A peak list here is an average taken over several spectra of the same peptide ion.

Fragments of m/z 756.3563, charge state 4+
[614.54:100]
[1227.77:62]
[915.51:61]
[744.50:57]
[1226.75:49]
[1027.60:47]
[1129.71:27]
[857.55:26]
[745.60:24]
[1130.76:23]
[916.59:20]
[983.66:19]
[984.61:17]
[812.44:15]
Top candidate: AAELFSEMAATGHTADASAYLGLMEAHTR (0.60); anything else (0.40)
Fragment ions:
[614.54:100] (unknown)
[1227.77:62] (unknown)
[915.51:61] (unknown)
[744.50:57] (y6)
[1226.75:49] (unknown)
[1027.60:47] (y9)
[1129.71:27] (unknown)
[857.55:26] (y7)
[745.60:24] (y6 iso1)
[1130.76:23] (unknown)
[916.59:20] (unknown)
[983.66:19] (unknown)
[984.61:17] (unknown)
[812.44:15] (unknown)

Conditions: Species: Zea mays. For these spectra the fragmentation method was HCD. Low-resolution MS/MS; allow 0.5 m/z on fragment masses.